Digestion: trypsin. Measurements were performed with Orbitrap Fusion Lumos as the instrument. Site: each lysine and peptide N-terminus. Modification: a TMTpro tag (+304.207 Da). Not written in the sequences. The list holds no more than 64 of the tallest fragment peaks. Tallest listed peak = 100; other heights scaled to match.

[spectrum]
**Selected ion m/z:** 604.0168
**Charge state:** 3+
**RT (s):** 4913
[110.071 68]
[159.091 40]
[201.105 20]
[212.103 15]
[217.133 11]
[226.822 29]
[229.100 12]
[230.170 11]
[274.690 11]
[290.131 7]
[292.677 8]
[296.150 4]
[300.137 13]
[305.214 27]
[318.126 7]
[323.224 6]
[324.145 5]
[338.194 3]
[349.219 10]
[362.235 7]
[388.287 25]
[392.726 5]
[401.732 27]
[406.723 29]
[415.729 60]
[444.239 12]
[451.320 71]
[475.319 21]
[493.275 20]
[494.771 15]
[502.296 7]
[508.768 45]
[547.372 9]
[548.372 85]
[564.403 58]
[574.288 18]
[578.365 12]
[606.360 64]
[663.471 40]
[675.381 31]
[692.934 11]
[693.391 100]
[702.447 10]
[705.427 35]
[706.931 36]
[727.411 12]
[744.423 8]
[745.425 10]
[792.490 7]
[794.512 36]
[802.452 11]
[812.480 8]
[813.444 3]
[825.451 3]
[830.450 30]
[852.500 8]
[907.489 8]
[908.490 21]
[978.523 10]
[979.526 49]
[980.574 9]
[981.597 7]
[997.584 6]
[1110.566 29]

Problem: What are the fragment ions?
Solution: 451.320 -> y1, 564.403 -> y2, 663.471 -> y3, 794.512 -> y4, 362.235 -> b1, 493.275 -> b2, 606.360 -> b3, 693.391 -> b4, 830.450 -> b5, 415.729 -> b5^2, 508.768 -> b6^2, 574.288 -> b7^2, 547.372 -> y2-17, 675.381 -> b4-18, 406.723 -> b5-18^2, 578.365 -> a3, 802.452 -> a5, 290.131 -> int. WM-28, 296.150 -> int. HW-28, 318.126 -> int. WM, 324.145 -> int. HW, 110.071 -> Imm-H, 159.091 -> Imm-W, 305.214 -> tag ion

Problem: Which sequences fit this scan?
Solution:
  GMLSHWMVIK - 99%

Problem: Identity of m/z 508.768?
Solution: The identity of the m/z 508.768 peak is b6^2: the first 6 residues (GMLSHW), charge 2+.

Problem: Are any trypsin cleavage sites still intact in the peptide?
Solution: None present.

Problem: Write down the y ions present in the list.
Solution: y1, y2, y3 and y4.